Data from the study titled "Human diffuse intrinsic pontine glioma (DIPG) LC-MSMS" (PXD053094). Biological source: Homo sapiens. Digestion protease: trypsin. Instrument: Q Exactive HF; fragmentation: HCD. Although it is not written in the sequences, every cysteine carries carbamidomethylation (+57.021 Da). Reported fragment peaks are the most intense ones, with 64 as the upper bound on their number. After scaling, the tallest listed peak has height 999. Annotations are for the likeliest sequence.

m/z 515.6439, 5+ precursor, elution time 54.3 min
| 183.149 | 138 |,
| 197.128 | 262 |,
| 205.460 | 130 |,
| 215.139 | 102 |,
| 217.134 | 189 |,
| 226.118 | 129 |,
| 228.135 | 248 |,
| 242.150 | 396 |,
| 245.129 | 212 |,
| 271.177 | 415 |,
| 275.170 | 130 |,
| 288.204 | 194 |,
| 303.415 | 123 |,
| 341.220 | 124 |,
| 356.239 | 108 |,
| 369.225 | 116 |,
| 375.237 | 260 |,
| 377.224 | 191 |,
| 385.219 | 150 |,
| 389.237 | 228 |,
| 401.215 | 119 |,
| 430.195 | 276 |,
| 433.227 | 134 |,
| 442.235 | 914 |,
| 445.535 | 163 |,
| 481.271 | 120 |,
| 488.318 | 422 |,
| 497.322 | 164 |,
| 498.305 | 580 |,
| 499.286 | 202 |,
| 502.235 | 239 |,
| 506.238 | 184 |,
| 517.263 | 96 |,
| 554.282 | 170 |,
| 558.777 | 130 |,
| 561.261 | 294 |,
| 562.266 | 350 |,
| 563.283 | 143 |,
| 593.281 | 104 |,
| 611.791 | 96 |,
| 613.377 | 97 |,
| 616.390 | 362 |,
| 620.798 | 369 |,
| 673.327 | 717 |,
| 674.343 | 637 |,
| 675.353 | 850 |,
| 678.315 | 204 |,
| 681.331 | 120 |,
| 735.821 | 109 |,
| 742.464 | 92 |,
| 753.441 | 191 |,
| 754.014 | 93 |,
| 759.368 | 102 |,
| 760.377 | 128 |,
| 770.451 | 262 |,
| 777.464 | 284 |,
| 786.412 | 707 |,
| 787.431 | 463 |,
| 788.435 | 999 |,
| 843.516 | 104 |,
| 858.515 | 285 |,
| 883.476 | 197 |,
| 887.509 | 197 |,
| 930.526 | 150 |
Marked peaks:
y4 488.318
y2-NH3 271.177
y10 2+ 620.798
b4 430.195
y3 375.237
y11 2+ 678.315
y2 288.204
y6 753.441
y6 2+ 377.224
y9-H2O 2+ 554.282
b11 3+ 445.535
y9 2+ 563.283
y7-NH3 2+ 433.227
y12 2+ 735.821
y10-H2O 2+ 611.791
y18 3+ 754.014
Assignment: ADKDYHFKVDN[Deamidated]DENEHQLSLR
Confidence: 98%
PTMs: deamidation on N11 | Formula: C110H164N32O40 | Calculated mass: 2573.1783 Da | Matched intensity: 21% | Species: Homo sapiens | Observed mass: 2573.183 Da | Residues whose order the peaks leave open: A1-K3, Y5-V9, E13-E15, H16-Q17, L20-R21